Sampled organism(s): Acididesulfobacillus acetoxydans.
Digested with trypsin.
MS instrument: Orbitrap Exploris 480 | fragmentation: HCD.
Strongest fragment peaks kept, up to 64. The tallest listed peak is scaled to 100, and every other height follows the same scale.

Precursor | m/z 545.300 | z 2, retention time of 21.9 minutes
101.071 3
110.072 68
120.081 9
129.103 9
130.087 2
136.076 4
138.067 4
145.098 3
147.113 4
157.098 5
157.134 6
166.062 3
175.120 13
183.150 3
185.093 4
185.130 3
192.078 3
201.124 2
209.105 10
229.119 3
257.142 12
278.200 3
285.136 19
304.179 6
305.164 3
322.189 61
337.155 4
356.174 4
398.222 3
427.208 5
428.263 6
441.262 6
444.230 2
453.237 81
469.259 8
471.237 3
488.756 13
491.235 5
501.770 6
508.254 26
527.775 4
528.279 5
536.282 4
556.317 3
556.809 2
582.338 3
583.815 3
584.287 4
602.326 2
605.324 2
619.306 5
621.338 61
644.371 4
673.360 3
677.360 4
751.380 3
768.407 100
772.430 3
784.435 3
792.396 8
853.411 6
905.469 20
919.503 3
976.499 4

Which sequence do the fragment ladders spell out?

Precursor (2+) at m/z 545.300: neutral mass 1088.585 Da.

y series (read from the C-terminus; start 19.018, water plus a proton):
y1 175.120: +156.102 = R
y? 508.254: +333.134 = a gap that may be F + W, or M(+15.99) + W (this step gives no order)
y? 621.338: +113.084 = L/I
y? 905.469: +284.131 = a gap that may be F + H (this step gives no order)
y? 976.499: +71.030 = A
Difference between MH+ and the last y ion: 113.09 = L/I

Beginning at a proton (1.007), read the b ions from the N-terminus:
b2 185.130: +184.123 = a gap that may be A + L/I (this step gives no order)
b3 322.189: +137.059 = H
b4 469.259: +147.070 = F
b5 582.338: +113.079 = L/I
b? 768.407: +186.069 = a gap that may be W, or A + D, or E + G (this step gives no order)
Gap from the last b ion to MH+ - H2O: 303.18 = a gap that may be F + R (this step gives no order)

The complement of y 175.120 lies 147.07 from b 768.407: F

The steps fix LAHFL[186.069]FR, where a mass stands for residues that they leave open. Leu and Ile weigh the same, so both are written L.

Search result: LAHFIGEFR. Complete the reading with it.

Gap 186.069 -> GE (186.064)
The whole peptide comes to 1088.577 Da, against 1088.585 measured.

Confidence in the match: confident, 99%
Interpreted peaks:
y(1)	175.12
y(4)	508.25
y(5)	621.34
y(7)	905.47
y(7)^2+	453.24
y(8)	976.50
y(8)^2+	488.76
b(2)	185.13
b(3)	322.19
b(4)	469.26
b(5)	582.34
b(7)	768.41
y(2)-NH3	305.16
y(6)-NH3	751.38
y(7)-H2O^2+	444.23
b(3)-H2O	304.18
a(2)	157.13
a(4)	441.26
int. AH	209.11
int. HF-CO	257.14
int. HF	285.14
int. AHF	356.17
int. HFI	398.22
immonium H	110.07
immonium F	120.08